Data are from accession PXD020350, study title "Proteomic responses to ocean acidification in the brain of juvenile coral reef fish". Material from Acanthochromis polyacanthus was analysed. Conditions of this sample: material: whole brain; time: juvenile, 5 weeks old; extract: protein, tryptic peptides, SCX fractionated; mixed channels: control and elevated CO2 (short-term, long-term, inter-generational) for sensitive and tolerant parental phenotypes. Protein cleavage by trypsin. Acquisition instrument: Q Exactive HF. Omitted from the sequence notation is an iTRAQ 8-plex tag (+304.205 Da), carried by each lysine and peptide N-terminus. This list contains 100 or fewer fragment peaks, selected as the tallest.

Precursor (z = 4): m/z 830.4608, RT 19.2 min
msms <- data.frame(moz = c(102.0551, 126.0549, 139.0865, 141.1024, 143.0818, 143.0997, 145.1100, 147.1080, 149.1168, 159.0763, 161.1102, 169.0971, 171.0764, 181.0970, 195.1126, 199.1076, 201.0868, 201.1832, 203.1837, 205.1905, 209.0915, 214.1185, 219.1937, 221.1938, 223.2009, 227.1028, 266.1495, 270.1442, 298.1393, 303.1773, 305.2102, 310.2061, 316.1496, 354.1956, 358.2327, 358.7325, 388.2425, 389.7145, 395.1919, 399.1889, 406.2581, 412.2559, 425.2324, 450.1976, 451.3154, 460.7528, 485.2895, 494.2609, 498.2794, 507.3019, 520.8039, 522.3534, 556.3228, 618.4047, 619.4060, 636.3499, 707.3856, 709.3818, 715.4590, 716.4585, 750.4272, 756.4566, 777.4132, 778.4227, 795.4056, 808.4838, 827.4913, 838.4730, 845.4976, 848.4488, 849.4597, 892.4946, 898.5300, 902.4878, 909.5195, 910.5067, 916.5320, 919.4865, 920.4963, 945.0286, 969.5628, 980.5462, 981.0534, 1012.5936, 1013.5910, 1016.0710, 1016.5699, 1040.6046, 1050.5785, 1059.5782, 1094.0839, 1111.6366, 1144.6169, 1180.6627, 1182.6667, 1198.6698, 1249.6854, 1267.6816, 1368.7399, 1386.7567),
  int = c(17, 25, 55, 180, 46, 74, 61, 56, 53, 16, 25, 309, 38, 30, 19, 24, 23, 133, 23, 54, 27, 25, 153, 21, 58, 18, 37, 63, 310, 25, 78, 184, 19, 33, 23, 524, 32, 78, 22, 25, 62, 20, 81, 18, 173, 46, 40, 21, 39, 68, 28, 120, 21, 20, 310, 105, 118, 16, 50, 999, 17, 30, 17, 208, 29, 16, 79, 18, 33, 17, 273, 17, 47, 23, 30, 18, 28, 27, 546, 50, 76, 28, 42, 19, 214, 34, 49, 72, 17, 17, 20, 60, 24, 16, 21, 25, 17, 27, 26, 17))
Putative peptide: TTEAAAAPPKEAAAAASSTPAEPPAK
Posterior probability: 99%
Modifications: only the fixed ones; Theoretical neutral mass: 3317.8235 Da; Error: -2.8 ppm; Matched intensity: 75%; Bonds covered: 20 of 25; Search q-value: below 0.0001; Source protein: Brain abundant membrane attached signal protein 1 (A0A3Q1H150); Taxon: Acanthochromis polyacanthus; Measured neutral mass: 3317.814 Da; Order not fixed by the main ion series: P8-E11, S18-T19
Fragment ions: [(716.4585, "y4"), (920.4963, "b7"), (358.7325, "y4(2+)"), (298.1393, "int PAE"), (619.4060, "y3"), (169.0971, "int AP"), (849.4597, "b6"), (1013.5910, "y7"), (778.4227, "b5"), (310.2061, "y3(2+)"), (141.1024, "int AP-CO"), (451.3154, "y1"), (522.3534, "y2"), (707.3856, "b4"), (636.3499, "b3"), (827.4913, "y5-H2O"), (305.2102, "intact tag"), (507.3019, "b2"), (270.1442, "int TPA"), (406.2581, "b1"), (945.0286, "b14(2+)"), (1016.5699, "b16(2+) M+1"), (898.5300, "y6-H2O"), (143.0818, "int AA"), (981.0534, "b15(2+) M+1"), (266.1495, "int APP"), (1016.0710, "b16(2+)"), (845.4976, "y5"), (909.5195, "b13(2+)"), (181.0970, "int TP-H2O"), (756.4566, "int PPKE"), (916.5320, "y6"), (980.5462, "b15(2+)"), (209.0915, "int EP-H2O"), (214.1185, "int AAA"), (399.1889, "int TPAE"), (199.1076, "int TP"), (1144.6169, "b19-H2O(2+)"), (902.4878, "b7-H2O"), (201.0868, "int EA"), (395.1919, "int PAEP"), (1094.0839, "b18-H2O(2+)"), (195.1126, "int PP"), (227.1028, "int EP"), (838.4730, "b11(2+)"), (102.0551, "imm(E)"), (1059.5782, "b17(2+)"), (1050.5785, "b17-H2O(2+)"), (892.4946, "a7"), (750.4272, "a5"), (159.0763, "int AS")]